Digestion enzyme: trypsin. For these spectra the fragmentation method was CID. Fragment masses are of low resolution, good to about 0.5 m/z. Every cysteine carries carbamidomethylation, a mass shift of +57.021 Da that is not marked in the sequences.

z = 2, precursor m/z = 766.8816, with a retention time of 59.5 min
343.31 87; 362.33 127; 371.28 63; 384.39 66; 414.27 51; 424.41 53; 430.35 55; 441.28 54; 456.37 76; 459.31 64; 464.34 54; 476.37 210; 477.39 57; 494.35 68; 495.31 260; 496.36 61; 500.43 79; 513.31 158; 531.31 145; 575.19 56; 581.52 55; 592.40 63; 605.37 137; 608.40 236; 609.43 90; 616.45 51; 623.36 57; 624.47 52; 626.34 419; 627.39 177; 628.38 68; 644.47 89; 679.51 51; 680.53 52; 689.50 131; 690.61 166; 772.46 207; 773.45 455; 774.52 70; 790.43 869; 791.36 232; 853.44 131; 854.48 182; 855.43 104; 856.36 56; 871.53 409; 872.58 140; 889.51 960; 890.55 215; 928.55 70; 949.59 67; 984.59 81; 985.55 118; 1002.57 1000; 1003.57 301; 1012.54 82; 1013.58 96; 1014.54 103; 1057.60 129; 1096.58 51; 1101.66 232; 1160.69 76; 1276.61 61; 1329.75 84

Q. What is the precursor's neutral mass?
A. 1531.749 Da = 2 × (m/z − 1.00728).

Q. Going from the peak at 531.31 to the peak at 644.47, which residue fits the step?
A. That is a gap of 113.16, so it matches leucine or isoleucine (L/I) (residue mass 113.08).

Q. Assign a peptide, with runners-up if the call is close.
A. GADSTVLVQGENGTGK
Probability: 99%
Other candidates: none in contention

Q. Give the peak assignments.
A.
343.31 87 ?; 362.33 127 y_4; 371.28 63 ?; 384.39 66 ?; 414.27 51 b_5-H2O; 424.41 53 ?; 430.35 55 ?; 441.28 54 ?; 456.37 76 ?; 459.31 64 y_5-NH3; 464.34 54 ?; 476.37 210 y_5; 477.39 57 y_5 isotope; 494.35 68 ?; 495.31 260 ?; 496.36 61 ?; 500.43 79 ?; 513.31 158 b_6-H2O; 531.31 145 b_6; 575.19 56 ?; 581.52 55 ?; 592.40 63 ?; 605.37 137 y_6; 608.40 236 ?; 609.43 90 ?; 616.45 51 a_7; 623.36 57 ?; 624.47 52 ?; 626.34 419 b_7-H2O; 627.39 177 b_7-H2O isotope; 628.38 68 ?; 644.47 89 b_7; 679.51 51 ?; 680.53 52 ?; 689.50 131 ?; 690.61 166 ?; 772.46 207 y_8-H2O; 773.45 455 y_8-NH3; 774.52 70 y_8-NH3 isotope; 790.43 869 y_8; 791.36 232 y_8 isotope; 853.44 131 b_9-H2O; 854.48 182 b_9-NH3; 855.43 104 b_9-NH3 isotope; 856.36 56 ?; 871.53 409 b_9; 872.58 140 b_9 isotope; 889.51 960 y_9; 890.55 215 y_9 isotope; 928.55 70 b_10; 949.59 67 ?; 984.59 81 y_10-H2O; 985.55 118 y_10-NH3; 1002.57 1000 y_10; 1003.57 301 y_10 isotope; 1012.54 82 ?; 1013.58 96 ?; 1014.54 103 ?; 1057.60 129 b_11; 1096.58 51 ?; 1101.66 232 y_11; 1160.69 76 ?; 1276.61 61 ?; 1329.75 84 b_14

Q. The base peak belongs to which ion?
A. At m/z 1002.57 the ion is y_10, which denotes the last 10 residues (LVQGENGTGK), charge 1+.

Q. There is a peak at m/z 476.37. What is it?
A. The peak at m/z 476.37 is y_5: the last 5 residues (NGTGK), charge 1+.

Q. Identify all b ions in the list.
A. b6, b7, b9, b10, b11 and b14.

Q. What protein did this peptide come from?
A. Nitrogen fixation protein NifA (AZI86_05865, A0A150WQ67, Bdellovibrio bacteriovorus), residues 220 to 235; number of other genes with the same peptide: 3.